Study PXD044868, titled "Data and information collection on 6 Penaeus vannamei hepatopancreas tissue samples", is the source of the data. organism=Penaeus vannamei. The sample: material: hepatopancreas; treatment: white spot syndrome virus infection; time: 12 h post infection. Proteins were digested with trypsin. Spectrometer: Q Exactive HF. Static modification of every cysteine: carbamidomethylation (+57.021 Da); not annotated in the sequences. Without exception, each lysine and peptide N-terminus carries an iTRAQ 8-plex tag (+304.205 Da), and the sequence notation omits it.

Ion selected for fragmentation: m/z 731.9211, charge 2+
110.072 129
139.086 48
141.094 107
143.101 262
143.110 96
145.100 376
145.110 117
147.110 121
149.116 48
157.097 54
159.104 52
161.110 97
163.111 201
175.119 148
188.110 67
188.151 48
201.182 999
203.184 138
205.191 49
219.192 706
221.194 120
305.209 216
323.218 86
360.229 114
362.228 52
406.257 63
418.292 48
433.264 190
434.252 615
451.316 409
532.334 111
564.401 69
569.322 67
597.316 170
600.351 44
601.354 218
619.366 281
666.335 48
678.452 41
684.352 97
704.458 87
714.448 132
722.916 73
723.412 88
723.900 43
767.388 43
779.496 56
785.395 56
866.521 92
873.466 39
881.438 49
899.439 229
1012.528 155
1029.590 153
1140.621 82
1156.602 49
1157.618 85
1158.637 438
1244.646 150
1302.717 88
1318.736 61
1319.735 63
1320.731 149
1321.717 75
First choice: EYSTNIK - 99%
Mods: only the fixed ones | Elemental formula: C51[13C]14H107N15[15N]2O20 | Precursor error: -0.8 ppm | Explained intensity: 27% | Cleavages seen: 6 of 6 | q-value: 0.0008 | Precursor neutral mass: 1461.828 Da | Residues the ladder does not order: none
Annotation:
b1	434.252
y1	451.316
b5	899.439
b2	597.316
b6	1012.528
y6	1029.590
b3	684.352
y5	866.521
precursor-NH3 2+	723.412
precursor-H2O 2+	722.916
y2	564.401
a2	569.322
a1	406.257
b4	785.395
y4	779.496
b5-H2O	881.438
b3-H2O	666.335
b4-H2O	767.388
y3	678.452